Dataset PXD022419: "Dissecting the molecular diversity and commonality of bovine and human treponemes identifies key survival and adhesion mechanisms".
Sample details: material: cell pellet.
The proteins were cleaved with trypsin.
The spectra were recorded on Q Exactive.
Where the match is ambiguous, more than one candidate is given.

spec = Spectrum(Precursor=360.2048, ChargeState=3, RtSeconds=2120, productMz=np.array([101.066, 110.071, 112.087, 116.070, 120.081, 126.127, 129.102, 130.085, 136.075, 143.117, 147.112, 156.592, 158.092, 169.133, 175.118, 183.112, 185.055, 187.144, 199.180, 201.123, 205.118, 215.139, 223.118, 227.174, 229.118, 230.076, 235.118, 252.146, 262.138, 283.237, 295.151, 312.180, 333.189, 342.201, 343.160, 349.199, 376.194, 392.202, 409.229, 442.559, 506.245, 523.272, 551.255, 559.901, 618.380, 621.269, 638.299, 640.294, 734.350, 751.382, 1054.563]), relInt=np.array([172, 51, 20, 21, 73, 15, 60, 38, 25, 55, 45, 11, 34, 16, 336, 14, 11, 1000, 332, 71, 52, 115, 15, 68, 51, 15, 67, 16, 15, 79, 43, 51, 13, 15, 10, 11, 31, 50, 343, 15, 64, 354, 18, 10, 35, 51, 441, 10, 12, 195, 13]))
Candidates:
* TLLLDNPHR - firm
Modifications: none
Molecular formula: C47H79N15O14
Calculated monoisotopic mass: 1077.5931 Da
Matched intensity: 83%
Bond coverage: 7 of 8
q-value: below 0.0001
Source protein: Peptidase M16C associated domain-containing protein (HMPREF9195_02076, A0AA87TE74)
Observed mass: 1077.593 Da
Marked peaks: 110.07: imm H; 112.09: imm R-NH3; 156.59: y_2++; 158.09: y_1-NH3; 175.12: y_1; 187.14: a_2; 199.18: internal LL-CO; 201.12: internal LD-CO; 205.12: y_3++; 215.14: b_2; 227.17: internal LL; 229.12: internal LD; 230.08: internal DN; 235.12: internal PH; 262.14: y_4++; 295.15: y_2-NH3; 312.18: y_2; 342.20: internal LLD; 343.16: internal LDN; 376.19: y_6++; 392.20: y_3-NH3; 409.23: y_3; 506.25: y_4-NH3; 523.27: y_4; 621.27: y_5-NH3; 638.30: y_5; 734.35: y_6-NH3; 751.38: y_6